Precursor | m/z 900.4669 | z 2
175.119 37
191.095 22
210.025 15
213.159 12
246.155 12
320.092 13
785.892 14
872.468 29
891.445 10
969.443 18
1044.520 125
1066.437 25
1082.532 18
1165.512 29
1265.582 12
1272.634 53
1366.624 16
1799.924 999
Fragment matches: 175.119 = y(1) +R, 246.155 = y(2) +A, 872.468 = y(8), 1044.520 = y(10) +GD, 1272.634 = y(12) +LD, 213.159 = b(2) +VL, 1799.924 = precursor
Match: VLVTDLDGDRAEQAAAR
Estimated confidence: fairly confident, 90%
Modifications: none | Calculated mass: 1798.9173 Da | Precursor mass error: +1.1 ppm | Explained intensity: 87% | Species: Streptomyces rimosus | Order taken from the database: V1-L2, V3-D5, L6-D7, G8-D9, R10-A15

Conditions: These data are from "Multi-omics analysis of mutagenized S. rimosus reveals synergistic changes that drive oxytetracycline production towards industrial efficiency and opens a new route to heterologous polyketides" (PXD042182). The sample was obtained from Streptomyces rimosus subsp. rimosus. Experimental condition: material: cells. Enzyme used for proteolysis: trypsin. Acquired on Q Exactive HF. Fragment peaks have been charge-reduced to 1+ wherever their charge could be determined.